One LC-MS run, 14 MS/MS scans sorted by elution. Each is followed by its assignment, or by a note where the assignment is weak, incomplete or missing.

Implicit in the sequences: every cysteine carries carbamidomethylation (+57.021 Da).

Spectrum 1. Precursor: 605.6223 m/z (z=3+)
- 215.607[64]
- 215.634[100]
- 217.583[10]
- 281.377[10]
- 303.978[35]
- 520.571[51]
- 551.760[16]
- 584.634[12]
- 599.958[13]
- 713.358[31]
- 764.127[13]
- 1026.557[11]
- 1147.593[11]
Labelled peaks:
y10 2+	551.760
b6	713.358
precursor-NH3 3+	599.958
Best candidate: RKPDSEPAENTDEAQK
Probability correct: 0.60
Observed mass: 1813.845 Da

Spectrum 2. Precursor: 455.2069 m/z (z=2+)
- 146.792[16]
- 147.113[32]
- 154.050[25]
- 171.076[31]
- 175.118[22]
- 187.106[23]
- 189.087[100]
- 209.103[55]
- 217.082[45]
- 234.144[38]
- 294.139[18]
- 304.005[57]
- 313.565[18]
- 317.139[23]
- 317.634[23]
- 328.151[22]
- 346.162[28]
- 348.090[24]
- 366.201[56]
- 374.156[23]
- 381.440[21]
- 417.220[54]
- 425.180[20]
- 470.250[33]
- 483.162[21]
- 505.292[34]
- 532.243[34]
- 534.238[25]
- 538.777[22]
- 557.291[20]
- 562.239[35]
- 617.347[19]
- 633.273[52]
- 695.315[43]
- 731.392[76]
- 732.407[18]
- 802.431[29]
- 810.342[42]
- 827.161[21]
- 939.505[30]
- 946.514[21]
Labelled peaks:
y1 +R	175.118
y4 +GQG	417.220
y5 +D	532.243
y6 +Y	695.315
y7 +D	810.342
a2	187.106
Best candidate: VDYDGQGR
Probability correct: 0.90
Calculated mass: 908.3988 Da | Bond coverage: 5 of 7 | Observed mass: 908.399 Da
Further peaks fit a co-eluting peptide: SEAHHAPEASLSK, charge 3, m/z 455.22; its peaks: y1 147.113, b2 217.082, y2 234.144, b4 425.180, b5 562.239, b6 633.273, y7 731.392, y8 802.431

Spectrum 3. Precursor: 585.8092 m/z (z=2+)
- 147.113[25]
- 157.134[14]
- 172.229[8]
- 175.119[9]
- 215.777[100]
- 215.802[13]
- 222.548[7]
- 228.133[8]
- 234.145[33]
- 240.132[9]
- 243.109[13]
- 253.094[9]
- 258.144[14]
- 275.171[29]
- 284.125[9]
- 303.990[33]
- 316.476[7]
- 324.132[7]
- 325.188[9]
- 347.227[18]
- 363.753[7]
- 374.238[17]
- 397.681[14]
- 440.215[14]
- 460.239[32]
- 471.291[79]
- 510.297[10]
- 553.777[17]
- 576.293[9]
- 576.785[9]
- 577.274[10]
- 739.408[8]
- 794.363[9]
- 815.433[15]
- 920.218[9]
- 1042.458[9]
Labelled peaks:
y1 +K	147.113
y2 +S	234.145
y4 +PE	460.239
y7 +NQL	815.433
b2 +LN	228.133
Best candidate: LNQNQLPESK
Probability correct: 0.85
Calculated mass: 1169.6041 Da | Bond coverage: 5 of 9 | Observed mass: 1169.604 Da

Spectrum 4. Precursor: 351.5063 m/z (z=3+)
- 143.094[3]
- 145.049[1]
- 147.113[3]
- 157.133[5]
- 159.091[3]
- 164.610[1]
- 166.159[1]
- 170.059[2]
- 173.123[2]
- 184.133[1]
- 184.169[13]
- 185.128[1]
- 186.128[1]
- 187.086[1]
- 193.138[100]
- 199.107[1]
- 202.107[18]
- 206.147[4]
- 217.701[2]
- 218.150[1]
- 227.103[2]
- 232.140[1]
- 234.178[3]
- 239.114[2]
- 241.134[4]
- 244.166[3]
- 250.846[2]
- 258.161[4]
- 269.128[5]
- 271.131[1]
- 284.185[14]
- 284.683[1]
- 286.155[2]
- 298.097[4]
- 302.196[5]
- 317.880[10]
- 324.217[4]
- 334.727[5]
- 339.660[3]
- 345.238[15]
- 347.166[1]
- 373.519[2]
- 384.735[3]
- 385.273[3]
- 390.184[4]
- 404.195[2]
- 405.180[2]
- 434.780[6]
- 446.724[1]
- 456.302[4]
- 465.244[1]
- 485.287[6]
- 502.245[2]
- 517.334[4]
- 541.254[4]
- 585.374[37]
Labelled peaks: nothing assigned
Best candidate: unidentified
Observed mass: 1051.497 Da

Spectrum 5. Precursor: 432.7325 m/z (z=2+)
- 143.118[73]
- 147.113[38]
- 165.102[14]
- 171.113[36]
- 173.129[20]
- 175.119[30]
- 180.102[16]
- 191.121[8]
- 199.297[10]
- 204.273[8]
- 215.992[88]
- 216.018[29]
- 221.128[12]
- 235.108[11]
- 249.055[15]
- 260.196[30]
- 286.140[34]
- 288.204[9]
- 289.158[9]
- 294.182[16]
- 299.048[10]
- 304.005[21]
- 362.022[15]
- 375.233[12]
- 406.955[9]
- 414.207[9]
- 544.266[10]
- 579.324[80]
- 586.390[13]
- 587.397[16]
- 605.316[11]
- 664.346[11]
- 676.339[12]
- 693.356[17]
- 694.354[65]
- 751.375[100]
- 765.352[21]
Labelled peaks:
y1 +R	175.119
y3 +LS	375.233
y5 +FG	579.324
y6 +D	694.354
y7 +G	751.375
b2 +LG	171.113
b3 +D	286.140
y6-H2O	676.339
a2	143.118
Best candidate: LGDFGLSR
Probability correct: 0.75
Observed mass: 863.450 Da

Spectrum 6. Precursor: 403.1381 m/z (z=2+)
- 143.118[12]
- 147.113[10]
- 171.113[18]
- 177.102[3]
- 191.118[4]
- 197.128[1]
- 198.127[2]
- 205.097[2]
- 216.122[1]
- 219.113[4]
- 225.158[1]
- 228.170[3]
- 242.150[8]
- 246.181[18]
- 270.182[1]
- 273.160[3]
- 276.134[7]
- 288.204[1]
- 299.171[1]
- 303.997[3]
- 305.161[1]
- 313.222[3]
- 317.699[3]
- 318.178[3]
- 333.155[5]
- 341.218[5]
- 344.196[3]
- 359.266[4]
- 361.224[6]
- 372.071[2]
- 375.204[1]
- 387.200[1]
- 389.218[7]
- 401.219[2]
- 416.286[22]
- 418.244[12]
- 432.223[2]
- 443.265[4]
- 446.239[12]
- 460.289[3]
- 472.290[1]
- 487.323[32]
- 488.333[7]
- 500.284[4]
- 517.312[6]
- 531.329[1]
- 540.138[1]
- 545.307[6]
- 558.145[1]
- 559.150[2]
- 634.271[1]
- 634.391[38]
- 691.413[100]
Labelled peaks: nothing assigned
Best candidate: none found
Observed mass: 804.262 Da
Several fragments fit a peptide of similar m/z: LGFAGLVK, charge 2, m/z 402.75; its peaks: y1 147.113, b2 171.113, y2 246.181, y3 359.266, b4 389.218, y4 416.286, b5 446.239, y5 487.323, y6 634.391, y7 691.413

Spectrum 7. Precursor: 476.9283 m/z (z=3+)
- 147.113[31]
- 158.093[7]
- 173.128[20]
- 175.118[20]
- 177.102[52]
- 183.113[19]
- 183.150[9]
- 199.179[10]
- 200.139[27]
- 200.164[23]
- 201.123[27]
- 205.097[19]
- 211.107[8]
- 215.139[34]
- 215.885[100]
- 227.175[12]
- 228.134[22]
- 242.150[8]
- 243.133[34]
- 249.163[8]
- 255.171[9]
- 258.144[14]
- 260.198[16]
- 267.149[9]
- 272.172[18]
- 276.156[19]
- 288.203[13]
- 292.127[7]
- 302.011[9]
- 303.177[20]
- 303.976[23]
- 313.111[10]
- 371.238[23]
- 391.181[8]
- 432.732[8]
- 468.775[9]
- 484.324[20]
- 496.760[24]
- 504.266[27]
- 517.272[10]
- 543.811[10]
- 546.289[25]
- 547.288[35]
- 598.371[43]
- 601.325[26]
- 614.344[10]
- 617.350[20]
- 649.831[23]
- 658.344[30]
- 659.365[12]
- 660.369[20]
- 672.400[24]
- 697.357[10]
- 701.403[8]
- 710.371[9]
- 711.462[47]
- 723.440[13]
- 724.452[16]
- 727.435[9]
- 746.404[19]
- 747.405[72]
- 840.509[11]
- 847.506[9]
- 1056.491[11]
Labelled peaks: nothing assigned
Best candidate: none found
Observed mass: 1427.763 Da

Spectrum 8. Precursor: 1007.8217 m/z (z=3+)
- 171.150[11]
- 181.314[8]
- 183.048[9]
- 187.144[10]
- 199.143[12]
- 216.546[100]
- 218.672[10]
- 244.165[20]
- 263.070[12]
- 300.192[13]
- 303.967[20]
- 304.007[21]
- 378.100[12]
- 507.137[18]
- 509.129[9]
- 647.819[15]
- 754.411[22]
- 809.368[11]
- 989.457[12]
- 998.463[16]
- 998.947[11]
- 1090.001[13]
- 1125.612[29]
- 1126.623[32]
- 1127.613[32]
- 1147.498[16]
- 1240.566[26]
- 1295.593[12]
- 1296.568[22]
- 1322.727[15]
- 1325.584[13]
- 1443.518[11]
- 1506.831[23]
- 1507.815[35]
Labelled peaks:
y4 2+	244.165
y17 2+	989.457
y19 2+ +SN	1090.001
y20 2+ +D	1147.498
y22 2+ +SV	1240.566
b2 +VV	199.143
b3 +T	300.192
y23-H2O 2+	1295.593
a2	171.150
Best candidate: VVTIQSVDSNM[Oxidation]CCGTHVSNLSDLQVIK selected as M+1
Probability correct: 0.50
Other candidates: VVTIESVDSNM[Oxidation]CCGTHVSNLSDLQVIK [0.40]
Another sequence also explains some of the peaks.
Observed mass: 3020.443 Da (M+1 peak)

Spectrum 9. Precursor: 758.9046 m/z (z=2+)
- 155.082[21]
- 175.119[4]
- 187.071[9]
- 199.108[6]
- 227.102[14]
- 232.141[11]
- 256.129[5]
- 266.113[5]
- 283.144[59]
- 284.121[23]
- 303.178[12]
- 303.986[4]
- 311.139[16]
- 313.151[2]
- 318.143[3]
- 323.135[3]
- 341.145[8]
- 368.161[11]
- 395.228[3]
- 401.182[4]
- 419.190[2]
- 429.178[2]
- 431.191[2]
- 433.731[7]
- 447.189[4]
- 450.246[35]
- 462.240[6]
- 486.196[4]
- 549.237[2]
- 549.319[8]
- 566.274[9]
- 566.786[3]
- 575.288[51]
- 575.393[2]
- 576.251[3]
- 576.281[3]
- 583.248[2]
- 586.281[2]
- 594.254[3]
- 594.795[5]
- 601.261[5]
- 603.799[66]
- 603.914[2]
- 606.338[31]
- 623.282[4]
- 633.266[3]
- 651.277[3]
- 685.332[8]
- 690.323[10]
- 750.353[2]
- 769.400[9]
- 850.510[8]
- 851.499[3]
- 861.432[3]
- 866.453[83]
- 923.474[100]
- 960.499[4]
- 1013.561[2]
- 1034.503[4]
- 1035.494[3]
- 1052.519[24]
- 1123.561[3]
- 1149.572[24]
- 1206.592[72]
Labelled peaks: nothing assigned
Best candidate: unassigned
Observed mass: 1515.795 Da
Several fragments fit a peptide of similar m/z: FYGPEGPYGVFAGR, charge 2, m/z 758.86; its peaks: y1 175.119, y2 232.141, y3 303.178, b2 311.139, b3 368.161, y4 450.246, b5 594.254, y6 606.338, b6 651.277, y7 769.400, y8 866.453, y9 923.474, y10 1052.519, y11 1149.572, y12 1206.592

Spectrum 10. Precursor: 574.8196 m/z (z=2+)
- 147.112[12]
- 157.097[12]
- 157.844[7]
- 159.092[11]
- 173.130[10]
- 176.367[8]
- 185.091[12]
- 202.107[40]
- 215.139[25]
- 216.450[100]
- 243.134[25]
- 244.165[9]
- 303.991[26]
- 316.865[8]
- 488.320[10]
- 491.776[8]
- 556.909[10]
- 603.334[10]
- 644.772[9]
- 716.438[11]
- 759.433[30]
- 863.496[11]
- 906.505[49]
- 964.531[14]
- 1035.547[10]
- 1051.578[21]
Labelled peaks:
y4	488.320
y7 +GVD	759.433
y8 +F	906.505
y9 +E	1035.547
b2 +IE	243.134
a2	215.139
Best candidate: IEFGVDVITR
Probability correct: 0.95
Calculated mass: 1147.6237 Da | Bond coverage: 4 of 9 | Observed mass: 1147.625 Da

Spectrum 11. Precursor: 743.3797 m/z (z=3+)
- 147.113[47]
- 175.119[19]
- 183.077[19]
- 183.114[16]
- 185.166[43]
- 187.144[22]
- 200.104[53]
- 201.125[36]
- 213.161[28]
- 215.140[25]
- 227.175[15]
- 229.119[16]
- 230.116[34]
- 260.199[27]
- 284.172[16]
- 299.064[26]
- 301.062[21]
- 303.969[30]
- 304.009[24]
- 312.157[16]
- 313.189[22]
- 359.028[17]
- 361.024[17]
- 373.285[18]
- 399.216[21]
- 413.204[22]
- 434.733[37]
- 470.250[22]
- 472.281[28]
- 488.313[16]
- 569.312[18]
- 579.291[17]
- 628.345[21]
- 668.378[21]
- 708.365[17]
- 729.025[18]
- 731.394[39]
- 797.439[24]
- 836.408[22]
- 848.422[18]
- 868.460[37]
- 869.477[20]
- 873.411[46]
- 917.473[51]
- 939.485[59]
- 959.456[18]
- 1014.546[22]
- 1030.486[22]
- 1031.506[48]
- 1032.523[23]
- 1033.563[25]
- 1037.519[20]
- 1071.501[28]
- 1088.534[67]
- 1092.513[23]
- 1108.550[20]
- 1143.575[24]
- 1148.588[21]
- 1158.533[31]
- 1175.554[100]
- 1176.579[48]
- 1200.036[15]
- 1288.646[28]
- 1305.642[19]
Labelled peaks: nothing assigned
Best candidate: unidentified
Observed mass: 2227.117 Da

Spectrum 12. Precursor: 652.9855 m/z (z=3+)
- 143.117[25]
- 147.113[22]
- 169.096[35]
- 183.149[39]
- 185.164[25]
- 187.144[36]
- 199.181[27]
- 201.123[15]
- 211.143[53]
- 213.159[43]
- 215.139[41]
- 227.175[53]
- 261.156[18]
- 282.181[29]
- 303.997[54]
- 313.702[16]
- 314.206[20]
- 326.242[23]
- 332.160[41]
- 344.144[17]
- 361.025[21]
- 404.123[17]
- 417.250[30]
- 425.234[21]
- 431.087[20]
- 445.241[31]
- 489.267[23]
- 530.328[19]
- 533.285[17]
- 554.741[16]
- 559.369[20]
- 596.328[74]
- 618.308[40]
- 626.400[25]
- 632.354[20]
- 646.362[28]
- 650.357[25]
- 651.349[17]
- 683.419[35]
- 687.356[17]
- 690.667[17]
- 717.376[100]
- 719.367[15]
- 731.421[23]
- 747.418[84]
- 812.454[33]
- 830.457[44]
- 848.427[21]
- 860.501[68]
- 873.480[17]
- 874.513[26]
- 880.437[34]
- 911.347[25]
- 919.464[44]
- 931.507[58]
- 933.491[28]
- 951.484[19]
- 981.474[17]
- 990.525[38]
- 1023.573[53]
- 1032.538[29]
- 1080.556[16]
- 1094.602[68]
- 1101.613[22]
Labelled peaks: nothing assigned
Best candidate: no peptide assigned
Observed mass: 1955.935 Da
Several fragments fit a peptide of similar m/z: LPAYLTIQMVR, charge 2, m/z 652.87; its peaks: b2 211.143, b3 282.181, b4 445.241, y4 533.285, y6 747.418, y7 860.501, y9 1094.602

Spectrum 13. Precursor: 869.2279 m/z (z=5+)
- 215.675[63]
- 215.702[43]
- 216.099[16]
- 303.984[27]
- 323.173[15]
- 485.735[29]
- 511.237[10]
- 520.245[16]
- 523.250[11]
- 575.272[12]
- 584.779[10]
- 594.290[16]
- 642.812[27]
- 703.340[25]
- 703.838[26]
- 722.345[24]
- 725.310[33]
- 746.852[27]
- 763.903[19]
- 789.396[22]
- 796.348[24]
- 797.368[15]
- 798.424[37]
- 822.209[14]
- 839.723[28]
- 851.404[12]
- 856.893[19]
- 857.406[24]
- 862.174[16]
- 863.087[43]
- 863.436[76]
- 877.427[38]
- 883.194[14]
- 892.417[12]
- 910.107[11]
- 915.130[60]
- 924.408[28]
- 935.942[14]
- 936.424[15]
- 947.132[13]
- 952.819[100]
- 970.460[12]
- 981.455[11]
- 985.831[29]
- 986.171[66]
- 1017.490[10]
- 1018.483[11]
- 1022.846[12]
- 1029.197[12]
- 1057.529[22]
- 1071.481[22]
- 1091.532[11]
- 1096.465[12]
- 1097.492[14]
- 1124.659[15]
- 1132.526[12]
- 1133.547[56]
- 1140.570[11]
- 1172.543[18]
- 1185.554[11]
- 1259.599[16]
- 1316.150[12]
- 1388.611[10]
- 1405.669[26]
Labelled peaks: nothing assigned
Best candidate: not identified
Observed mass: 4341.103 Da

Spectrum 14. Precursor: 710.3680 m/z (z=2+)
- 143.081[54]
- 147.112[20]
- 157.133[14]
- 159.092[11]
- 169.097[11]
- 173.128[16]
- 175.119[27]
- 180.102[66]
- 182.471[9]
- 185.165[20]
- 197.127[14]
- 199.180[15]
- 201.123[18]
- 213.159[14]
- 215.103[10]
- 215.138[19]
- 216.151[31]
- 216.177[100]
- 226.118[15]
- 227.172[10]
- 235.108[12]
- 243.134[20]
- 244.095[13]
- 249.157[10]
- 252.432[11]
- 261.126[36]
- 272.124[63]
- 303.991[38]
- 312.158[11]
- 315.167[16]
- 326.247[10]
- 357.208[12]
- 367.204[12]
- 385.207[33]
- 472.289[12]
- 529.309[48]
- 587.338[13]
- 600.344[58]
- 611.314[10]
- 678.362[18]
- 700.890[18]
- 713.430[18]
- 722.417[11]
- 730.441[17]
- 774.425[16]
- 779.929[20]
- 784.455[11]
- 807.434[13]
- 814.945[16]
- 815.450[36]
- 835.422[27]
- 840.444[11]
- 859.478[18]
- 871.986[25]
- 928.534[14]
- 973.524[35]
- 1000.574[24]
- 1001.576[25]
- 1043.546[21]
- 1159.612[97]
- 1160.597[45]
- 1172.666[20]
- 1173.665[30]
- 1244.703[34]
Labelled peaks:
y1 +R	175.119
y6	730.441
y7 +E	859.478
y8 +N	973.524
y9 +W	1159.612
b2 +IM[Oxidation]	261.126
y5-NH3	600.344
y6-NH3	713.430
y6-NH3 2+	357.208
b2-CH4SO	197.127
precursor-CH4SO 2+	678.362
Imm-W	159.092
Best candidate: IM[Oxidation]WNELETLVR
Probability correct: 0.75
Observed mass: 1418.721 Da

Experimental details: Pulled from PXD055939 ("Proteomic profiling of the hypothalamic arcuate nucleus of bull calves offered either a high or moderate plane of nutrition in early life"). In terms of species, the sample is from Bos taurus. Tissue homogenised with beads, protein extracted and digested with the PreOmics iST kit; peptides in 3% acetonitrile/0.1% formic acid analysed by label-free nanoLC-MS/MS on an M-Class UPLC coupled to a Q Exactive HF-X; MaxQuant/Andromeda search. Sample conditions: material: hypothalamic arcuate nucleus. Digestion: trypsin. Fragmentation: HCD.